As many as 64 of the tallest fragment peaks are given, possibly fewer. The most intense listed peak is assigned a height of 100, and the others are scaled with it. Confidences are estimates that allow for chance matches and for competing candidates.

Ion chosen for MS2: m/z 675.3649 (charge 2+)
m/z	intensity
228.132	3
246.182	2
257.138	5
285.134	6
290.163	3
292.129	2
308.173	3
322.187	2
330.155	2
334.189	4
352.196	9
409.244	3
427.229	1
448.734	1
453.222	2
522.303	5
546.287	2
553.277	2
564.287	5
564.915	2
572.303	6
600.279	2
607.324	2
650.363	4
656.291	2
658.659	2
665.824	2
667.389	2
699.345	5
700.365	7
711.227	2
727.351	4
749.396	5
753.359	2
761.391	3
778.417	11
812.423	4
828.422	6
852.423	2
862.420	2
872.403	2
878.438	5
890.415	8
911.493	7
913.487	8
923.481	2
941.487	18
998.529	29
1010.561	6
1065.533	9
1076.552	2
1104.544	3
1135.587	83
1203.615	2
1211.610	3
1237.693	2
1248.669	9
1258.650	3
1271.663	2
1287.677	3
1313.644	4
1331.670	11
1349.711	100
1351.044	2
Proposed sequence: TLHGLQQYYVK
Reliability: 99%
Also possible: none
Modified residues: none
Mass error: +1.0 ppm
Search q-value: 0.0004
Cleavage: one end was not made by the enzyme
Interpreted peaks:
y2+	246.182
QY internal	292.129
LHG internal	308.173
b3-H2O+	334.189
b3+	352.196
y3+	409.244
GLQQ internal	427.229
b5+	522.303
y4+	572.303
b6+	650.363
y5+	700.365
b7-NH3+	761.391
b7+	778.417
y6+	828.422
a8+	913.487
b8-H2O+	923.481
b8+	941.487
y8+	998.529
a9+	1076.552
b9+	1104.544
y9+	1135.587
b10+	1203.615
y10+	1248.669
precursor+	1349.711

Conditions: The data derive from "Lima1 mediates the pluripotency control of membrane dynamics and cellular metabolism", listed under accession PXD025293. The sample was taken from Mus musculus. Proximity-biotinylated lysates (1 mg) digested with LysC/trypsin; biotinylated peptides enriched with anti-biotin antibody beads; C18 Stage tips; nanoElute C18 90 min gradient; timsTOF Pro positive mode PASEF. Proteins were subjected to digestion with trypsin. Spectra were acquired on timsTOF Pro. The software merged each recognised isotope cluster into one peak at charge 1.